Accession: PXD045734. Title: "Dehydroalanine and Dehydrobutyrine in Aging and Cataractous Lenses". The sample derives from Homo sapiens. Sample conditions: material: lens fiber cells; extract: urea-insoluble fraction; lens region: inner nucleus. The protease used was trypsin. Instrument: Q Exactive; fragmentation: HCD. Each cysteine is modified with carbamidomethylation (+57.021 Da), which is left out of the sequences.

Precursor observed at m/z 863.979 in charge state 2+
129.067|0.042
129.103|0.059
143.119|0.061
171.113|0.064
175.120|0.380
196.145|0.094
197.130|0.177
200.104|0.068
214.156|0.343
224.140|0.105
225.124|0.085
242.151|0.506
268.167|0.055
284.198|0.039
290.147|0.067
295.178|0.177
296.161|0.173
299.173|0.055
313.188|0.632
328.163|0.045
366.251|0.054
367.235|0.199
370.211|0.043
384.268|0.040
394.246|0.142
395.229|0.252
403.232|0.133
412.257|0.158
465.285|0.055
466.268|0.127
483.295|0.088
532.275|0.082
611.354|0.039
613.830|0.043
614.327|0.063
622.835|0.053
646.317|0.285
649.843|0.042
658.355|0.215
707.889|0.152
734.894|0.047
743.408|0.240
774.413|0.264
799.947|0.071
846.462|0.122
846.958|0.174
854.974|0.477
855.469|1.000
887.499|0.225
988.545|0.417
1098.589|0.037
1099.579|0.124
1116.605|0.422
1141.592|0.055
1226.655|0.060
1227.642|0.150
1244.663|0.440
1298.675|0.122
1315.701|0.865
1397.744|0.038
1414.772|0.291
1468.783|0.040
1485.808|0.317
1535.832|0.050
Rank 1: QLAVAQQTLKNELDR
Match probability: 99%
Mods: none; Formula: C73H127N23O25; Calculated mass: 1725.9373 Da; Share of listed intensity explained: 90%; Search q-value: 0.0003; Protein match: Filensin (BFSP1, Q12934)
Peak labels: AV-CO internal (143.119); AV internal (171.113); y1 (175.120); AQ internal (200.104); a2 (214.156); b2-H2O (224.140); b2-NH3 (225.124); b2 (242.151); LAV internal (284.198); y2 (290.147); b3-H2O (295.178); b3-NH3 (296.161); VAQ internal (299.173); b3 (313.188); AQQ internal (328.163); AVAQ internal (370.211); b4-H2O (394.246); b4-NH3 (395.229); y3 (403.232); b4 (412.257); b5-H2O (465.285); b5-NH3 (466.268); b5 (483.295); y4 (532.275); b6 (611.354); y10-H2O++ (613.830); y10-NH3++ (614.327); y10++ (622.835); y5 (646.317); y11-NH3++ (649.843); y11++ (658.355); y12++ (707.889); y13-NH3++ (734.894); y13++ (743.408); y6 (774.413); y14++ (799.947); parent-H2O++ (854.974); parent-NH3++ (855.469); y7 (887.499); y8 (988.545); y9-H2O (1098.589); y9-NH3 (1099.579); y9 (1116.605); y10-H2O (1226.655); y10-NH3 (1227.642); y10 (1244.663); y11-NH3 (1298.675); y11 (1315.701); y12-NH3 (1397.744); y12 (1414.772); y13-NH3 (1468.783); y13 (1485.808)